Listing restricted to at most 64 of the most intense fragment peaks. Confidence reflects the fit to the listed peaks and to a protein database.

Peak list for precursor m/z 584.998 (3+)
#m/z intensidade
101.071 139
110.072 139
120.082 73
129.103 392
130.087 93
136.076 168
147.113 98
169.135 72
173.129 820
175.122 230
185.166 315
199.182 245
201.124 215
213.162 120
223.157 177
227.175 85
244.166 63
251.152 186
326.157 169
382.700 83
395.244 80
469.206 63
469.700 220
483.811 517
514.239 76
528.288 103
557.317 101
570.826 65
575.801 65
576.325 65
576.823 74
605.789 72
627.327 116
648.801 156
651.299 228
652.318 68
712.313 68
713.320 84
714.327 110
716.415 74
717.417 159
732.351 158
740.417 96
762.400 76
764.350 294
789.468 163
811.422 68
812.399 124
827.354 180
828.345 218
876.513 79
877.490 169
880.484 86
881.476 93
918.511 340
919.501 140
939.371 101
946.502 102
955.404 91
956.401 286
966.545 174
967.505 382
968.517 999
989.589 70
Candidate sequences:
1) ERPMHILSPAIHVPR: 90%
PTMs: none | Calculated monoisotopic mass: 1751.9617 Da | Intensity explained: 13% | Bond coverage: 6 of 14 | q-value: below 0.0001 | Protein match: Lactate utilization protein B (DEACI_1100, A0A8S0XVQ3) | Protein positions: 148-162 | Taxon: Acididesulfobacillus acetoxydans | Precursor neutral mass: 1751.972 Da | Order not shown by the fragments: E1-M4, P9-P14
What each peak is: H immonium = 110.072 | y1 = 175.122 | b5²⁺ = 326.157 | b6²⁺ = 382.700 | y7²⁺ = 395.244 | b4 = 514.239 | b5 = 651.299 | y7 = 789.468 | y8 = 876.513 | b8-H2O = 946.502 | y9 = 989.589

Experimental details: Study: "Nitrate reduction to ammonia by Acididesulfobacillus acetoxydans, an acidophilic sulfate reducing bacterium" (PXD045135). The sample originates from Acididesulfobacillus acetoxydans. Experimental condition: strain: DSM 29876; material: cells; medium: anoxic basal medium with glycerol and yeast extract; time: mid-exponential phase; treatment: nitrate as electron acceptor (20 mM nitrate). Proteolysis was carried out with trypsin. Instrument = Orbitrap Exploris 480; fragmentation = HCD.